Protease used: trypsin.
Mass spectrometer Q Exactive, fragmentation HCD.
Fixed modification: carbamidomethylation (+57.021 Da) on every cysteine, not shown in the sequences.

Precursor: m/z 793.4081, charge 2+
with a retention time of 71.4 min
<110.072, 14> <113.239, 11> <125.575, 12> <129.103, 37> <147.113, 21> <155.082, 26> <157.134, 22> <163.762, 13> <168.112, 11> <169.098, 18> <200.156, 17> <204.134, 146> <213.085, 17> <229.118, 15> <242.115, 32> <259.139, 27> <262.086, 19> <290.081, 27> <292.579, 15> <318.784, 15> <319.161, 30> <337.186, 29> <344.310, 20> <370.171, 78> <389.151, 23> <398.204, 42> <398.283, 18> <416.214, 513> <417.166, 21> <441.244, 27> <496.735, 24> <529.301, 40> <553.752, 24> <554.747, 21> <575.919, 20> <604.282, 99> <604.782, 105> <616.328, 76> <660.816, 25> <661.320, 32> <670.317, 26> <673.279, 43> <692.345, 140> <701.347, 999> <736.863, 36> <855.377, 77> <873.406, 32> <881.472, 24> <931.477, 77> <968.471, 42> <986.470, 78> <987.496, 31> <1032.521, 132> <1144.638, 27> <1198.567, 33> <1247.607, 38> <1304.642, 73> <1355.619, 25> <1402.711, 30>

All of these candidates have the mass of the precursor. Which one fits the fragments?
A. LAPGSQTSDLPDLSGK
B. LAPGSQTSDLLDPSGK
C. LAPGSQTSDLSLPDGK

Best fit: C

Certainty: high
Interpreted peaks:
129.103,y1-H2O
147.113,y1
155.082,internal PG
157.134,a2
169.098,internal AP
204.134,y2
213.085,internal PD
229.118,internal DL
242.115,internal PGS
319.161,y3
370.171,internal PGSQ
398.204,y4-H2O
416.214,y4
529.301,y5
616.328,y6
692.345,y14-H2O^2
701.347,y14^2
736.863,y15^2
931.477,y9
1032.521,y10
1247.607,y12
1304.642,y13